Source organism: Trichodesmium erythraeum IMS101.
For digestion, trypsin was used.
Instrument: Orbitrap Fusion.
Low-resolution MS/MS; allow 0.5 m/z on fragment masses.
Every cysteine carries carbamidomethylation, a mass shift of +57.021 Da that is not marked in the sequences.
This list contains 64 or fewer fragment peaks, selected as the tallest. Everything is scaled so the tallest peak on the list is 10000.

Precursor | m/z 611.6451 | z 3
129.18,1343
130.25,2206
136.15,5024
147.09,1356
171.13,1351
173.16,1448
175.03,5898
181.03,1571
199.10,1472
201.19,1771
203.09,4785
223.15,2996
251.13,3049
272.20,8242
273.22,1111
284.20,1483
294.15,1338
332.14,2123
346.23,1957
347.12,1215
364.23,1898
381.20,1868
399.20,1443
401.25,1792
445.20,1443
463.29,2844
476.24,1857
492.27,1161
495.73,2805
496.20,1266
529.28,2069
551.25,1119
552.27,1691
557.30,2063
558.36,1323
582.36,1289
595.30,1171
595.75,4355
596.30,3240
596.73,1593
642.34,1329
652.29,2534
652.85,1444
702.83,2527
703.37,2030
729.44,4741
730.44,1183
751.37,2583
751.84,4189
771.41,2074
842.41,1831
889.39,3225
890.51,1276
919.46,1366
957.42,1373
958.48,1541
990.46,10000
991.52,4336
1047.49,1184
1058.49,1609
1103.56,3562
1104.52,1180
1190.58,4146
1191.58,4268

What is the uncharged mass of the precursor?
1831.913 Da, i.e. (m/z − 1.00728) × 3.

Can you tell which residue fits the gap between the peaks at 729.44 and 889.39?
gap=159.95; residue=cysteine (C) with carbamidomethylation; residue mass=160.03

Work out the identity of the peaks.
ion	m/z
y2 +PR	272.20
y3 +E	401.25
y3 2+	201.19
y4 +K	529.28
y5 +I	642.34
y6 +S	729.44
y7 +C	889.39
y7 2+	445.20
y8 +T	990.46
y8 2+	495.73
y9 +I	1103.56
y9 2+	552.27
y10 +S	1190.58
y10 2+	595.75
y11 2+ +L	652.29
y12 2+ +T	702.83
y13 2+ +P	751.84
b2 +MA	203.09
b3 +E	332.14
b11	1191.58
y1 or a2	175.03
y6 isotope	730.44
y7 isotope	890.51
y8 isotope	991.52

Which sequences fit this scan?
MAEPTLSITCSIKEPR, near certain, 99%

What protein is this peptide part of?
Glutamine synthetase (Tery_3834, Q10XZ7), residues 83 to 98.

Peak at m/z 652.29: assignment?
The signal at m/z 652.29 is annotated y11 2+: the last 11 residues (LSITCSIKEPR), charge 2+.

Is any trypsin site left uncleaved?
Cleavage was missed after K13, for a total of 1.